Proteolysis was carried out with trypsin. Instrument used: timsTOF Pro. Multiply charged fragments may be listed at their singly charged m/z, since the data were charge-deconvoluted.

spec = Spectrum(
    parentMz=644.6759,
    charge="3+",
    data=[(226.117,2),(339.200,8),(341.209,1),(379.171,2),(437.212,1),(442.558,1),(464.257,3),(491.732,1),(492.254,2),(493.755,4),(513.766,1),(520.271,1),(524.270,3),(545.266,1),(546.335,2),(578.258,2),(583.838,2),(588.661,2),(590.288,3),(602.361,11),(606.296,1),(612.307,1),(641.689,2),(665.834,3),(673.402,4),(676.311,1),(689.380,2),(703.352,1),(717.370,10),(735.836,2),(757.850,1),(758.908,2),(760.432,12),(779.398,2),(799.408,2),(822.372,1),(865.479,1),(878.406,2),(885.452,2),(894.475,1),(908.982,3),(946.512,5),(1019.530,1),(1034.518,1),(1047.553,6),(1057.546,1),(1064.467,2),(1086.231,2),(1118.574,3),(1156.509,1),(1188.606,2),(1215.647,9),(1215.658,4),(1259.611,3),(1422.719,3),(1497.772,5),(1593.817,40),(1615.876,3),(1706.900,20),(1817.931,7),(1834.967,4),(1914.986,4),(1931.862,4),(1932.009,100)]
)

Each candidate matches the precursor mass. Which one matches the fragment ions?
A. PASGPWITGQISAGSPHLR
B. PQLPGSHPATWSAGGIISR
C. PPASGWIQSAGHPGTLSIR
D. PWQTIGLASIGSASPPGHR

B

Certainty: very strong, 99%
Peak annotations: b2 = 226.117, b3 = 339.200, int(PGSH) = 379.171, b10(2+) = 493.755, y6 = 602.361, b13(2+) = 665.834, y7 = 673.402, b7 = 717.370, y8 = 760.432, b16(2+) = 779.398, b9 = 885.452, y18-H2O(2+) = 908.982, y9 = 946.512, y10 = 1047.553, y11 = 1118.574, y12 = 1215.647, b12 = 1259.611, y14-NH3 = 1422.719, y16 = 1593.817, y17 = 1706.900, y18-NH3 = 1817.931, y18 = 1834.967, prec = 1932.009